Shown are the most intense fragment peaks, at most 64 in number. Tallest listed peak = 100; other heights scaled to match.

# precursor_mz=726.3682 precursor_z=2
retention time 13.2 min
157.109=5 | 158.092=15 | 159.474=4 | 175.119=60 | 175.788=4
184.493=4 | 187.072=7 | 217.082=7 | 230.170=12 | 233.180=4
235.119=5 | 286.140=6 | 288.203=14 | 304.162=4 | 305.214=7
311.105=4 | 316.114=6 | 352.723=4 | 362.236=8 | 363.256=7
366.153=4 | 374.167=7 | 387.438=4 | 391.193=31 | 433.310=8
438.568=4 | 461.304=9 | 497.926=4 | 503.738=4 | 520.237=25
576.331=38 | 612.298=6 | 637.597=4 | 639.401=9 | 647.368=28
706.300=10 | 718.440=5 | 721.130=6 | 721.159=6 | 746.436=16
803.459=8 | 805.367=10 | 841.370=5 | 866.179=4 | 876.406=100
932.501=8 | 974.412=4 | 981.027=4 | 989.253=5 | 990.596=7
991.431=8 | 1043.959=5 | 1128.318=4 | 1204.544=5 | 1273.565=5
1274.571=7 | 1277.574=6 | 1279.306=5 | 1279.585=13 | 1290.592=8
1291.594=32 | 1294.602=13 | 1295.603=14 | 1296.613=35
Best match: (+304.21)-GVDAVGEESER (prob. 99%)
Calculated monoisotopic mass: 1450.7224 Da
Precursor mass error: -0.4 ppm
Bonds covered: 10 of 10
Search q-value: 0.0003
Identified fragments: 876.406 y8, 175.119 y1, 576.331 b3, 391.193 y3, 647.368 b4, 520.237 y4, 746.436 b5, 158.092 y1-NH3, 706.300 y6, 805.367 y7, 461.304 b2, 433.310 a2, 362.236 b1, 803.459 b6, 991.431 y9, 932.501 b7, 305.214 cleaved tag, 217.082 int(ES), 374.167 y3-NH3, 187.072 int(DA), 286.140 int(VDA), 316.114 int(GEE), 718.440 a5, 157.109 y1-H2O, 304.162 y2, 974.412 y9-NH3

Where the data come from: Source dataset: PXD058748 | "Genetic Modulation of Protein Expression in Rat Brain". The specimen is from Rattus norvegicus. Sample conditions: material: whole brain. The digestion used trypsin. Mass spectrometer Orbitrap Fusion, fragmentation HCD.